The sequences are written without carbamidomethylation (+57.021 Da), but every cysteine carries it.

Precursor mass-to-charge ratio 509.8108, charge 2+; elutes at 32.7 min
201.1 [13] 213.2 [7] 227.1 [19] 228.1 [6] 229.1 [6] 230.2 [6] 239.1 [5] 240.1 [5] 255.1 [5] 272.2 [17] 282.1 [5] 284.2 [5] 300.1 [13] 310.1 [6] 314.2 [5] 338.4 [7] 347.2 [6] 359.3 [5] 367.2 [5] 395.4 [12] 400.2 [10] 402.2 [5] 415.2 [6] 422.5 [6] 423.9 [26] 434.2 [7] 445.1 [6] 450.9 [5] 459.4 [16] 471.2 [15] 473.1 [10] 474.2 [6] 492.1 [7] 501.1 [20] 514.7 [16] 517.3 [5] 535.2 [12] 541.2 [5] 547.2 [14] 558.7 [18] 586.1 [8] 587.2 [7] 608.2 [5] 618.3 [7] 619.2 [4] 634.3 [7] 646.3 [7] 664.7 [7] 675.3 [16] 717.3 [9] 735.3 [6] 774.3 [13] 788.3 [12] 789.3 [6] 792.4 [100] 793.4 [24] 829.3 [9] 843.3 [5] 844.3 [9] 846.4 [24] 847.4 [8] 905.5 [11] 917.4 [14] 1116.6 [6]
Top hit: LIGTVTSSLK
P(correct): 0.99
Molecular formula: C45H83N11O15
Monoisotopic mass: 1017.6070 Da
Intensity explained: 33%
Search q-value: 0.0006
Species: Bacillus subtilis
Precursor neutral mass: 1017.607 Da
Residues whose order the peaks leave open: S8-K10
Assignments:
y3 347.2
y4 434.2
y5 535.2
y6 634.3
y7 735.3
y8 792.4
y9 905.5
b2 227.1
b3 284.2
y5-H2O 517.3
y7-H2O 717.3
y8-H2O 774.3
b4-H2O 367.2
y8 isotope 793.4

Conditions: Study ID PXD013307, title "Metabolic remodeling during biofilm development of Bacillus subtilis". The sample is from Bacillus subtilis subsp. subtilis NCIB 3610 = ATCC 6051 = DSM 10. Experimental condition: strain: NCIB 3610; material: pellicle biofilm cells; time: 28 h. Enzyme used for proteolysis: trypsin. Fragmentation method: HCD. Low-resolution MS/MS; allow 0.5 m/z on fragment masses.